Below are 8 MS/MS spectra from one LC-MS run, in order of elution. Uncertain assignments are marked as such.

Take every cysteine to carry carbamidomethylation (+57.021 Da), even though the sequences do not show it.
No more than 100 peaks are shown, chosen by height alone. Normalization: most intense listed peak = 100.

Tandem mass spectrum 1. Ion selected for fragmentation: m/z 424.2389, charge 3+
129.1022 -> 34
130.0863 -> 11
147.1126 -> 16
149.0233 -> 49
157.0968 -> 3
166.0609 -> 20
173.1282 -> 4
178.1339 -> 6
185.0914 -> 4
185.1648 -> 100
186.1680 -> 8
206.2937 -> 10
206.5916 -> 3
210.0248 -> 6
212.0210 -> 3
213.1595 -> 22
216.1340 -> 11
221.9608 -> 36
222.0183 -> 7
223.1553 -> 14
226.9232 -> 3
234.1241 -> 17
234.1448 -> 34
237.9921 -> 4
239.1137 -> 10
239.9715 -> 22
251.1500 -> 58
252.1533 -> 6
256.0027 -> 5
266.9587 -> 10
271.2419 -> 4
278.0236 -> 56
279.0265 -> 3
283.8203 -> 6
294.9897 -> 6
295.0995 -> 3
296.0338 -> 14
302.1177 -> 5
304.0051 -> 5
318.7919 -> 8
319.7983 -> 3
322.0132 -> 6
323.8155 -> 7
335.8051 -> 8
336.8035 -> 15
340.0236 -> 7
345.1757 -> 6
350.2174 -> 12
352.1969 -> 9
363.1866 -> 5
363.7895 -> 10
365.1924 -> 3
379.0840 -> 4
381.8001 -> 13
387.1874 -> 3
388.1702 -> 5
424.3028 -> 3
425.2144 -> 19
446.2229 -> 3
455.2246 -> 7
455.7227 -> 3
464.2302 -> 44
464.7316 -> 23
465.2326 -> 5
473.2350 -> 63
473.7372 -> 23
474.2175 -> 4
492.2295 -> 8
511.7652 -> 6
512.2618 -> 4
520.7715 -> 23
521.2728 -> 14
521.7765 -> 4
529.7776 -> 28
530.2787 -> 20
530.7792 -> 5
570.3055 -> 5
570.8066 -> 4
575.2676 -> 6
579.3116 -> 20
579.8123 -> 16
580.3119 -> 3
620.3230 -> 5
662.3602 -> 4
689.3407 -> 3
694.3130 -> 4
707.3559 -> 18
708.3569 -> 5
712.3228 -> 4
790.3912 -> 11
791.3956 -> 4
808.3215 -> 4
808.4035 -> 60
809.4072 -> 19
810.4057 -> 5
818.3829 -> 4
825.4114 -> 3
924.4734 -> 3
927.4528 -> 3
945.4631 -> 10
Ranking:
- LVLHTSKEESK: confident
Molecular formula: C55H95N15O19
Explained intensity: 63%
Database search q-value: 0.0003
Precursor neutral mass: 1269.695 Da
Assignments: 185.16 a2; 473.24 y8^2; 808.40 y7; 251.15 int(LH); 464.23 y8-H2O^2; 129.10 y1-H2O; 234.14 y2; 529.78 y9^2; 464.73 y8-H2O^2 isotope; 473.74 y8^2 isotope; 520.77 y9-H2O^2; 213.16 b2; 530.28 y9^2 isotope; 579.31 y10^2; 809.41 y7 isotope; 707.36 y6; 147.11 y1; 579.81 y10^2 isotope; 521.27 y9-H2O^2 isotope; 223.16 int(LH-CO); 350.22 int(VLH); 216.13 y2-H2O; 130.09 y1-NH3; 790.39 y7-H2O; 945.46 y8; 239.11 int(HT); 352.20 int(LHT); 186.17 a2 isotope; 492.23 y4; 252.15 int(LH) isotope; 345.18 y3-H2O; 810.41 y7 2nd isotope; 530.78 y9^2 2nd isotope; 363.19 y3; 620.32 y5; 465.23 y8-H2O^2 2nd isotope; 708.36 y6 isotope; 570.31 y10-H2O^2; 791.40 y7-H2O isotope; 521.78 y9-H2O^2 2nd isotope; 474.22 y4-H2O; 570.81 y10-H2O^2 isotope; 689.34 y6-H2O; 446.22 int(TSKE); 580.31 y10^2 2nd isotope; 387.19 int(KEE); 927.45 y8-H2O

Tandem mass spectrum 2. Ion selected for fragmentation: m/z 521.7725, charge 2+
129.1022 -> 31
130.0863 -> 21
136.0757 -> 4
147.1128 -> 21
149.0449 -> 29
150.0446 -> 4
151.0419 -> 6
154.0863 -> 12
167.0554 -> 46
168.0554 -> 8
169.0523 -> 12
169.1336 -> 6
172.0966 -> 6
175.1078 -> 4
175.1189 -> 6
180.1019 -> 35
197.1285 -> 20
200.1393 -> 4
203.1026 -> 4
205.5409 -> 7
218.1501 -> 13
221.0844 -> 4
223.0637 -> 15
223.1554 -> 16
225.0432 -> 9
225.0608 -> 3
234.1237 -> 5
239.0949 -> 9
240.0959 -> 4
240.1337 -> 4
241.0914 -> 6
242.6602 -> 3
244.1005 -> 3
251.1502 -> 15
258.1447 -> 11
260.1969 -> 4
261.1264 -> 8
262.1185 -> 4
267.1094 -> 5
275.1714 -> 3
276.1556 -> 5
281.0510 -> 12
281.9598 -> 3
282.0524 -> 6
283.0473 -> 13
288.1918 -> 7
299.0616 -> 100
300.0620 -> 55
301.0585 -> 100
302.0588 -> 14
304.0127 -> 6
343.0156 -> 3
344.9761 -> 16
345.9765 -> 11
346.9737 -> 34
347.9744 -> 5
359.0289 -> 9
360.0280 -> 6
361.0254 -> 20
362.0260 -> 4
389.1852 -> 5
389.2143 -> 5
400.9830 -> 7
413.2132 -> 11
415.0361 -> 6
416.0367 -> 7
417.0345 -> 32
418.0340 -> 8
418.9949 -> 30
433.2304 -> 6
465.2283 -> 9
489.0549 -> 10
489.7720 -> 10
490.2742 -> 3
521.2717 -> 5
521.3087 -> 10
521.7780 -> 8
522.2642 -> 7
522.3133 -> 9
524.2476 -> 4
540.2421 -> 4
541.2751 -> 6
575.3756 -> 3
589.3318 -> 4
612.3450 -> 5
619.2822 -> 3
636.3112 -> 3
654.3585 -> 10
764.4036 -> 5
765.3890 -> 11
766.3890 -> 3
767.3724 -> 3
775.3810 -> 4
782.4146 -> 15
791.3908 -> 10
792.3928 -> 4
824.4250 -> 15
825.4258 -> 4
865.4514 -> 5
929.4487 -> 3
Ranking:
- LM[+15.9949]QLQHEK: fairly confident
Molecular formula: C44H75N13O14S
Explained intensity: 19%
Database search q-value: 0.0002
Precursor neutral mass: 1041.530 Da
Assignments: 129.10 y1-H2O; 147.11 y1; 130.09 y1-NH3; 197.13 b2-CH4SO; 782.41 y6; 765.39 y6-NH3; 258.14 y2-H2O; 413.21 y3; 654.36 y5; 489.77 precursor-CH4SO^2; 465.23 y7^2; 261.13 b2; 433.23 y7-CH4SO^2; 541.28 y4; 389.19 b3; 764.40 y6-H2O; 276.16 y2; 865.45 y7-CH4SO; 524.25 y4-NH3; 490.27 precursor-CH4SO^2 isotope; 929.45 y7; 766.39 y6-NH3 isotope

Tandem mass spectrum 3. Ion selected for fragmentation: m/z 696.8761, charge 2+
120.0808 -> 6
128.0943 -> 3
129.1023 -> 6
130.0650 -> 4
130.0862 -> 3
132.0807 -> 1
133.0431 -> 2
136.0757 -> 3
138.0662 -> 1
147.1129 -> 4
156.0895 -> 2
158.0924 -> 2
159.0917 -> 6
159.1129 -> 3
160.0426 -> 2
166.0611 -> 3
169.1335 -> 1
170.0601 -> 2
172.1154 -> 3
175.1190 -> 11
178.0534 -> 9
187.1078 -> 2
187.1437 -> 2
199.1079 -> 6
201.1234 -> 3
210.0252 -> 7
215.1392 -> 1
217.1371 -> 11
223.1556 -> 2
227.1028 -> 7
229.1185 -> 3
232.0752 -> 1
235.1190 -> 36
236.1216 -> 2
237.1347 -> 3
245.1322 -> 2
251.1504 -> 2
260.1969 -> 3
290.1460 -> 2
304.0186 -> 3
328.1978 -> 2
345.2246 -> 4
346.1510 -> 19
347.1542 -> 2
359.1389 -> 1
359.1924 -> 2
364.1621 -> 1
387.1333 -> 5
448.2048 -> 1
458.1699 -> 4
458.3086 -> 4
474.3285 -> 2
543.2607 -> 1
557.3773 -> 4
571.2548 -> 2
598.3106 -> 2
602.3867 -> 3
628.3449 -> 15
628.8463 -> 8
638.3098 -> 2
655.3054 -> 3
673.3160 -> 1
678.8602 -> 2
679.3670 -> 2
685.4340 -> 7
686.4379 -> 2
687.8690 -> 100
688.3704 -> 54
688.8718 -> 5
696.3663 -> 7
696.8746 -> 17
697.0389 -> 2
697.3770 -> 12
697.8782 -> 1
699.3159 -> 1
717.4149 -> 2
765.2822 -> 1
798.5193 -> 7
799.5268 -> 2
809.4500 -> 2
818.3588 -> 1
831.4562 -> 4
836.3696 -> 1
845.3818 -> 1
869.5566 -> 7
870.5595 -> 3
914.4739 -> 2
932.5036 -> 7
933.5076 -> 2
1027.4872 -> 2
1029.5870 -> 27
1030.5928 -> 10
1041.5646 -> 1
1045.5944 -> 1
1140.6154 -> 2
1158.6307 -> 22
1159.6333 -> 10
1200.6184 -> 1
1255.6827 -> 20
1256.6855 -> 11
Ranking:
- HPECALQVLGLR: confident
Molecular formula: C60H101N19O17S
Explained intensity: 73%
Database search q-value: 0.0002
Precursor neutral mass: 1391.738 Da
Assignments: 687.87 precursor-H2O^2; 688.37 precursor-H2O^2 isotope; 235.12 b2; 1029.59 y9; 1158.63 y10; 1255.68 y11; 346.15 b3-H2O; 696.87 precursor^2; 628.34 y11^2; 697.38 precursor^2 isotope; 1256.69 y11 isotope; 175.12 y1; 1159.63 y10 isotope; 1030.59 y9 isotope; 628.85 y11^2 isotope; 869.56 y8; 798.52 y7; 685.43 y6; 227.10 int(PE); 199.11 int(PE-CO); 688.87 precursor-H2O^2 2nd isotope; 387.13 int(PEC); 458.31 y4; 345.22 y3; 557.38 y5; 458.17 int(PECA); 870.56 y8 isotope; 133.04 imm C(cam); 799.53 y7 isotope; 686.44 y6 isotope; 347.15 b3-H2O isotope; 158.09 y1-NH3; 236.12 b2 isotope; 328.20 y3-NH3; 571.25 int(PECAL); 1140.62 y10-H2O; 699.32 int(PECALQ); 1200.62 b11-H2O; 697.88 precursor^2 2nd isotope; 364.16 b3; 836.37 b7; 818.36 b7-H2O; 232.08 int(CA)
Likely also present: MIQDGKGDVTITNDGATILK (3+, m/z 697.37): 147.11 y1; 245.13 b2; 260.20 y2; 474.33 y4; 602.39 y6; 717.41 y7; 831.46 y8; 845.38 b8; 932.50 y9; 1045.59 y10

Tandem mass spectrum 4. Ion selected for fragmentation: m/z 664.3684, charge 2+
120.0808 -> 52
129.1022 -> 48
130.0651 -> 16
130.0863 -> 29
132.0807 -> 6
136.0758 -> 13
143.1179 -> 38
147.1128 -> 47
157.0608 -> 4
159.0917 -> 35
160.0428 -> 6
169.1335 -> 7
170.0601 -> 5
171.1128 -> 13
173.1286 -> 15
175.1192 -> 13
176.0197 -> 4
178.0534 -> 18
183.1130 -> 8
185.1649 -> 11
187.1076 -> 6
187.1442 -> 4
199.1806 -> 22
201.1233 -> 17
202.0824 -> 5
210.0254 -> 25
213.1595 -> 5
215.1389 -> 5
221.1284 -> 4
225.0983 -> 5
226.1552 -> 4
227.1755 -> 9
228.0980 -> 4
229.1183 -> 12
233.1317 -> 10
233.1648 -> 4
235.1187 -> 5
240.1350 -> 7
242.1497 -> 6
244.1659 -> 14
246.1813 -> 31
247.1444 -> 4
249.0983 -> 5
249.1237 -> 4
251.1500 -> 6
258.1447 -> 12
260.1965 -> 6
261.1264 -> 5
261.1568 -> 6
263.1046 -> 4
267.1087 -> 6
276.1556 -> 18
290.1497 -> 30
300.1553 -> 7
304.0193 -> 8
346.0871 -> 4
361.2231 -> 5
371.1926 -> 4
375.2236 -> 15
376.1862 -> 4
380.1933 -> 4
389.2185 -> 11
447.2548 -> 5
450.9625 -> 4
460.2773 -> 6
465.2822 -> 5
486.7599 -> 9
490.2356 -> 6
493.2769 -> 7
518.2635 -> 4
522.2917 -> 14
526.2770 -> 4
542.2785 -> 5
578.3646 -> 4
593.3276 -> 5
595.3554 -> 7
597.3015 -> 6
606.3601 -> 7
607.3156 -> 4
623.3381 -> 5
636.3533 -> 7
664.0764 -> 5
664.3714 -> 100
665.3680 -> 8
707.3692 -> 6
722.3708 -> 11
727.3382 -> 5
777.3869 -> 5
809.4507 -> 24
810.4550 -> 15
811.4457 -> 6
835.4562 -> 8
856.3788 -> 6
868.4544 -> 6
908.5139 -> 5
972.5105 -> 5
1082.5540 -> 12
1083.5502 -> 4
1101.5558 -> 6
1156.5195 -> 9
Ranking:
- LLEHLFDVDVK: confident
Molecular formula: C62H98N14O18
Explained intensity: 31%
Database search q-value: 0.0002
Precursor neutral mass: 1326.722 Da
Assignments: 120.08 imm F; 129.10 y1-H2O; 147.11 y1; 246.18 y2; 130.09 y1-NH3; 199.18 a2; 1082.55 b9; 722.37 y6; 227.18 b2; 486.76 y8^2; 835.46 y7; 606.36 b5; 493.28 b4; 460.28 y4; 868.45 b7; 1101.56 y9; 465.28 a4; 542.28 y9-H2O^2; 972.51 y8; 1083.55 b9 isotope; 380.19 int(LEH); 376.19 int(LFD); 578.36 a5

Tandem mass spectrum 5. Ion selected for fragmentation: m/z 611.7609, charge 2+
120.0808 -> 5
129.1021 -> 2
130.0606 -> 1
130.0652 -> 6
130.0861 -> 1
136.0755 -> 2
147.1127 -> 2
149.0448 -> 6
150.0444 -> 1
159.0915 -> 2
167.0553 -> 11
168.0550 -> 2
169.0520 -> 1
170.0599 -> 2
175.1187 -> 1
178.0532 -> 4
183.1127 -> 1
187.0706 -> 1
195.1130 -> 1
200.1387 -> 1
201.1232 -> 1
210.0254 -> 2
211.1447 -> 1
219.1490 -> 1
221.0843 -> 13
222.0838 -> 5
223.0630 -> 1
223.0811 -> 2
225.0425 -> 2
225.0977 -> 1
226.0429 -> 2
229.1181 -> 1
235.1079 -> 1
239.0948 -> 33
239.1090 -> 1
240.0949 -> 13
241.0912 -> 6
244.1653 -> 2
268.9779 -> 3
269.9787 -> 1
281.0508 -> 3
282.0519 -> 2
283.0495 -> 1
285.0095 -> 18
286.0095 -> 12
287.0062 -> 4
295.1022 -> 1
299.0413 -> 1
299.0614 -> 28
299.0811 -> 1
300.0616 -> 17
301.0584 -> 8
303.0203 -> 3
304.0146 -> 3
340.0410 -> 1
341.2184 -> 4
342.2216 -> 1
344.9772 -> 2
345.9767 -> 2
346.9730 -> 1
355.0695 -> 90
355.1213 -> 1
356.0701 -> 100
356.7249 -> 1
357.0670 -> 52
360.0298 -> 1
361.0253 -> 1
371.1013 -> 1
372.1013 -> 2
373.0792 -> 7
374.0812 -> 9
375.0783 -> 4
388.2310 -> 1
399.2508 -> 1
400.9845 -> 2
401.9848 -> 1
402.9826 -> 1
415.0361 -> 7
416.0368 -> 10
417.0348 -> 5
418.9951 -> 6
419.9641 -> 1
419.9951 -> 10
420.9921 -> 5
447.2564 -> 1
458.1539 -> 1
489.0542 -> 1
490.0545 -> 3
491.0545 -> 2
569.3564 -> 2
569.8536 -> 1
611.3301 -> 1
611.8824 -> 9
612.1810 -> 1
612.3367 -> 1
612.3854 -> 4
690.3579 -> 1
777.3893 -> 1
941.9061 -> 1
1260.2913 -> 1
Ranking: no confident match
Precursor neutral mass: 1221.507 Da

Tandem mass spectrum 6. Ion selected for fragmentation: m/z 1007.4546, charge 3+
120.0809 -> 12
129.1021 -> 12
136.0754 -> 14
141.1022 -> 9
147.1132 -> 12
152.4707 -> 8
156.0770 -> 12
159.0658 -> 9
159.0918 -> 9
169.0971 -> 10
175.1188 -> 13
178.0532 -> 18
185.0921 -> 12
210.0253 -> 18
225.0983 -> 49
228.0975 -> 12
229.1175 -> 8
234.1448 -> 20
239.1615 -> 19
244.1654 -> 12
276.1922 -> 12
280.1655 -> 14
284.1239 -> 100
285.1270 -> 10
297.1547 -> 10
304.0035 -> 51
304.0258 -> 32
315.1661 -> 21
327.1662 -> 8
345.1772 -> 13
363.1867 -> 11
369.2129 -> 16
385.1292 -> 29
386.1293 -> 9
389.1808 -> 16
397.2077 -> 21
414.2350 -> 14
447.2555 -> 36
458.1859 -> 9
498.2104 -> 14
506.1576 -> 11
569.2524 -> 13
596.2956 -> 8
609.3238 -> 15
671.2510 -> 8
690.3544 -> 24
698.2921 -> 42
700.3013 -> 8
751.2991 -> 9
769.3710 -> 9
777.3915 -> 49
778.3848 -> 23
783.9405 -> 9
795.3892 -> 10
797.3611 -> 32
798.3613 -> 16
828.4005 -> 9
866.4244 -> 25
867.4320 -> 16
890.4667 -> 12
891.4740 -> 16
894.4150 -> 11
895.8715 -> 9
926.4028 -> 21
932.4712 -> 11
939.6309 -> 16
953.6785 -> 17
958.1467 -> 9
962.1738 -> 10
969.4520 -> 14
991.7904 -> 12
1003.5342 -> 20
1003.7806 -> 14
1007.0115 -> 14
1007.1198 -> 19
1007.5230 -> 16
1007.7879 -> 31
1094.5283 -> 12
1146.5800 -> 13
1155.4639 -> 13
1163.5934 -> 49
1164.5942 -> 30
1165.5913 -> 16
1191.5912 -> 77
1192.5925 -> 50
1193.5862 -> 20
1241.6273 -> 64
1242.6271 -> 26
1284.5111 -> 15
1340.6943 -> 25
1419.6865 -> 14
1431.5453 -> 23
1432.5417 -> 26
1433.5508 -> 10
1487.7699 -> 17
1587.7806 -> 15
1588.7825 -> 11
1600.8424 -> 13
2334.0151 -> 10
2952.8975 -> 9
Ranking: unknown
Precursor neutral mass: 3019.342 Da
Part of the spectrum fits: NTVVLFVPQQEAWVVER (2+, m/z 1007.54): 175.12 y1; 315.17 b3; 414.24 b4; 1241.63 y10; 1340.69 y11; 1487.77 y12; 1600.84 y13

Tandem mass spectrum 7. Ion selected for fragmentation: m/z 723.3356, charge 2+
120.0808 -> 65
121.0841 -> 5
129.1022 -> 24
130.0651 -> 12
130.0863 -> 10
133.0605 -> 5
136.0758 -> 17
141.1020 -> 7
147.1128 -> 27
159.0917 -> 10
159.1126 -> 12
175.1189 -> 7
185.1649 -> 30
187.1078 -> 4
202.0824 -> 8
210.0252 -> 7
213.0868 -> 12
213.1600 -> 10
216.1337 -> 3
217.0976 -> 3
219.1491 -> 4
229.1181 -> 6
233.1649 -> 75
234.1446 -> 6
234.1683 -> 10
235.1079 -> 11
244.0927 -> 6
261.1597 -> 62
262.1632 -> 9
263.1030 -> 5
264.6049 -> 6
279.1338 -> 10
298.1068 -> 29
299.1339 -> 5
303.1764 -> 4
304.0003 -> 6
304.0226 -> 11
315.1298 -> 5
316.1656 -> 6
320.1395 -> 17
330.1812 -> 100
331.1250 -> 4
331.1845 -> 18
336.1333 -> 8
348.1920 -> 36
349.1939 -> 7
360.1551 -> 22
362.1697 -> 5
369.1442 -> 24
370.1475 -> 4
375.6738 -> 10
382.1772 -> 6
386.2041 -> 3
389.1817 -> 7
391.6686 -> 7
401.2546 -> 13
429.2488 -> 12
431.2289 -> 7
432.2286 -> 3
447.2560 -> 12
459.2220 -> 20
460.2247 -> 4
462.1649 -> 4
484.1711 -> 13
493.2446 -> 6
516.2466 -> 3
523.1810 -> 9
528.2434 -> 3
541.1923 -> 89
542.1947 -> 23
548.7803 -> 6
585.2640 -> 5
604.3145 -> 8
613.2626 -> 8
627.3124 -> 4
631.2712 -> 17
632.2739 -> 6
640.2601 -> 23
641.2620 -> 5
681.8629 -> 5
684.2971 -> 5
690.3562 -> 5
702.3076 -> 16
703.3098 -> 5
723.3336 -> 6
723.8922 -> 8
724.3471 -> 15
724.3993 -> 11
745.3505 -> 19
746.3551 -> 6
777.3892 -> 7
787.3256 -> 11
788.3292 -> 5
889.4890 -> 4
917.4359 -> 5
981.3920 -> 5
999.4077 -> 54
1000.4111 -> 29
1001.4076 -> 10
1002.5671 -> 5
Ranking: no peptide assigned
Precursor neutral mass: 1444.657 Da

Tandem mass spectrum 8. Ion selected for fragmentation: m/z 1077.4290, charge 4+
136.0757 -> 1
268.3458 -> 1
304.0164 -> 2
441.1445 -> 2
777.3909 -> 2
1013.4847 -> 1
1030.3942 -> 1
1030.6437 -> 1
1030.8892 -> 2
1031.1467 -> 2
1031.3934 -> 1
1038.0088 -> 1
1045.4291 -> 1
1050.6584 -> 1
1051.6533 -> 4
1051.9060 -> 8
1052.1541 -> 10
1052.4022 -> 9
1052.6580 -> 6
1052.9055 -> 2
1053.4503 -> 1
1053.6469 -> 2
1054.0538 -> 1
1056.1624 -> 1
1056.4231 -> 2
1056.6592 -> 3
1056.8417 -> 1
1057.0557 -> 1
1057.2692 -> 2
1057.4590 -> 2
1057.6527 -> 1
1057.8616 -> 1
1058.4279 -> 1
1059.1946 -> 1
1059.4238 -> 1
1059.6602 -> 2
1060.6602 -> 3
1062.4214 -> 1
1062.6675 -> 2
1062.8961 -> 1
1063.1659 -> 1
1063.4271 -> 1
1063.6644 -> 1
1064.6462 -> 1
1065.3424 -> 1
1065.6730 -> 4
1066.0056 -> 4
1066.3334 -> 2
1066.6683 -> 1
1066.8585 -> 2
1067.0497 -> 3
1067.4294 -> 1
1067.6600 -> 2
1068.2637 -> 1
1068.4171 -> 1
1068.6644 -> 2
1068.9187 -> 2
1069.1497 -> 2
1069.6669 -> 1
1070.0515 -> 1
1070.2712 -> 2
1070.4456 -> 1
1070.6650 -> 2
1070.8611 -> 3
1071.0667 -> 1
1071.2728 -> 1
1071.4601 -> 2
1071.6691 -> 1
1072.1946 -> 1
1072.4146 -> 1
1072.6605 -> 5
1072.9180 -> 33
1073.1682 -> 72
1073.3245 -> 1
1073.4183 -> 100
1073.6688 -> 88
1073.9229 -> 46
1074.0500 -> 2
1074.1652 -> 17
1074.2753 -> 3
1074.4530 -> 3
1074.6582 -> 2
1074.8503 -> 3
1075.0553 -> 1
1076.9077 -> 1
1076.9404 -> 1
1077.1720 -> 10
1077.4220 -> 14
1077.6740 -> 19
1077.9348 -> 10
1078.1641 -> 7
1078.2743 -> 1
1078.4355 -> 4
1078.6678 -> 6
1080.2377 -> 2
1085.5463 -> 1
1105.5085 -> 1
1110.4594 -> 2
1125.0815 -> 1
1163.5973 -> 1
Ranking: unidentified
Precursor neutral mass: 4305.687 Da

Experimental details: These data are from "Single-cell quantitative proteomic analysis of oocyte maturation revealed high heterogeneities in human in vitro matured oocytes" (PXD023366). Sample from Homo sapiens. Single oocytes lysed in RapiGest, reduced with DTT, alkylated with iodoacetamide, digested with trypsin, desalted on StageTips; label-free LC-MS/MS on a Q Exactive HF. Sample conditions: material: oocyte (single cell); time: metaphase II; treatment: in vivo maturation. Digestion of the proteins employed trypsin. Mass spectrometer: Q Exactive HF. Fragmentation method: HCD.